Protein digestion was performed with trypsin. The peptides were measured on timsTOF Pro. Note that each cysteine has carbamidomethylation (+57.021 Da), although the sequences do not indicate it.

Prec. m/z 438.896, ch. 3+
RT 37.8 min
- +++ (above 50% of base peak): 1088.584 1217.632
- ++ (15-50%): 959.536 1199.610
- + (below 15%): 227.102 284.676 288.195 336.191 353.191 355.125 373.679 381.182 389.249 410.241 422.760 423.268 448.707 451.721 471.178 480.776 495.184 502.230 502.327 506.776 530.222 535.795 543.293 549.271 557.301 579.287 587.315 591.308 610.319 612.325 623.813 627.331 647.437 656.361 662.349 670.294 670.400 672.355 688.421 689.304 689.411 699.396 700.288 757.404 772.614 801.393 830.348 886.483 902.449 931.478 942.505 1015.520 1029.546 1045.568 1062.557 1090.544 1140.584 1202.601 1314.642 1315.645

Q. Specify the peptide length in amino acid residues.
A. A total of 10 residues.

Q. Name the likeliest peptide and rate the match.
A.
#1 PEEDRWITLR 0.99

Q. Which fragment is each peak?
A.
1217.632	y9
1088.584	y8
959.536	y7
1199.610	y9-H2O
688.421	y5
502.327	y4
535.795	y8-H2O++
389.249	y3
942.505	y7-NH3
1140.584	b9
422.760	y6++
530.222	int. EEDR
471.178	b4
670.400	y5-H2O
336.191	y5-NH3++
227.102	b2

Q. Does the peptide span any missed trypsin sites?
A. The sequence shows 1: after R5.

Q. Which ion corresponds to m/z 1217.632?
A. m/z 1217.632: y9, the last 9 residues (EEDRWITLR), charge 1+.

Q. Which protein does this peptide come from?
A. Large ribosomal subunit protein bL28 (rpmB, A5F9Z1), residues 41 to 50.

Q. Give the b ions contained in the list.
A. b2, b4 and b9.